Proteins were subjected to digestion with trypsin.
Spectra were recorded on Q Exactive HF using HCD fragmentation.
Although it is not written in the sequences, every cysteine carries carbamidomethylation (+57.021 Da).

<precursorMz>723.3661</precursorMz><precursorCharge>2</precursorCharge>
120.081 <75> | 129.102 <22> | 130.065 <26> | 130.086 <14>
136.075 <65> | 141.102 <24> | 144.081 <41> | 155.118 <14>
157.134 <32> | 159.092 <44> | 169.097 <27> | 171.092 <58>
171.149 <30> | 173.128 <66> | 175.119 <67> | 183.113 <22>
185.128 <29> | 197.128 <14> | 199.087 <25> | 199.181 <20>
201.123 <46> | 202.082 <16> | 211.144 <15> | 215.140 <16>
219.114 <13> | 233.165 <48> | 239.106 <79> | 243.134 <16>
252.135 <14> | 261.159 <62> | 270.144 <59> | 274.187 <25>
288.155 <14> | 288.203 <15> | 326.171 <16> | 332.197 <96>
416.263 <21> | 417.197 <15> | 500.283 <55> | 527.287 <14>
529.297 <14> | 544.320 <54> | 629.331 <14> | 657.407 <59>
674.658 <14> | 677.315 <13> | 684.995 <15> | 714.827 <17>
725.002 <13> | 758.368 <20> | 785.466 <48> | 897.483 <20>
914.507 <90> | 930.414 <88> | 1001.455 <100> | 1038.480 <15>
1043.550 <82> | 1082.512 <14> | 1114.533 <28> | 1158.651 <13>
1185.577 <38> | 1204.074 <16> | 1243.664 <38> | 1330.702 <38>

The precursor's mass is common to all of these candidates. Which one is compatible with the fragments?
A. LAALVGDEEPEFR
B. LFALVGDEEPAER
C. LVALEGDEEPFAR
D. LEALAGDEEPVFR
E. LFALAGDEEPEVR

E, peptide LFALAGDEEPEVR. Per candidate, the matched b and y ions number 3 for A, 6 for B, 1 for C, 2 for D and 11 for E.

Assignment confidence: 99%
Interpreted peaks: 175.12 -> y1, 274.19 -> y2, 500.28 -> y4, 629.33 -> y5, 758.37 -> y6, 930.41 -> y8, 1001.46 -> y9, 1114.53 -> y10, 1185.58 -> y11, 261.16 -> b2, 332.20 -> b3, 233.17 -> a2, 326.17 -> int(PEV), 120.08 -> imm. F